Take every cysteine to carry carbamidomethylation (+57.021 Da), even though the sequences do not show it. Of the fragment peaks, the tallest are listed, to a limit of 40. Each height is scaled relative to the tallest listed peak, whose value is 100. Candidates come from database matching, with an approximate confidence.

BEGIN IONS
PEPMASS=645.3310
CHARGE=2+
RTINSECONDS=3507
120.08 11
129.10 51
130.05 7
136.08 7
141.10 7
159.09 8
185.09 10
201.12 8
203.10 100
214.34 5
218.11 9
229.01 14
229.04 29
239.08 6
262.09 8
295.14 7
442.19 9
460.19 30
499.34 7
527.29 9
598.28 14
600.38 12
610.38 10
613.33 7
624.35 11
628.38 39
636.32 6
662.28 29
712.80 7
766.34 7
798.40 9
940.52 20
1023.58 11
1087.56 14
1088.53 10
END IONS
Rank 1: KLWTVPTNM[Oxidation]PS - high
Modified residues: oxidation on M9 | Chemical formula: C58H92N14O17S | Precursor mass error: -0.9 ppm | Bonds covered: 3 of 10 | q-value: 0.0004 | Source protein: Oligodendrocyte-myelin glycoprotein (OMG, P23515) | Observed mass: 1288.647 Da | Stretches of unproven order: K1-V5, P6-N8, P10-S11
Peak annotations: 159.09 immonium W | 185.09 y2-H2O | 201.12 TV internal | 203.10 y2 | 262.09 NM[Oxidation] internal | 460.19 PTNM[Oxidation] internal | 598.28 y6-CH4SO | 600.38 a5 | 628.38 b5 | 636.32 p-H2O^2+ | 662.28 y6 | 798.40 y8-CH4SO | 940.52 b8 | 1087.56 b9

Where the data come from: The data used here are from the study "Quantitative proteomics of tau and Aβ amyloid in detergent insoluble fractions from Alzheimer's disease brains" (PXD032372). Sample species: Homo sapiens. The sample: material: frontal cortex; clinical group: Alzheimer's disease. Peptides were generated by digestion with Lys-N. Acquired on Orbitrap Eclipse with HCD.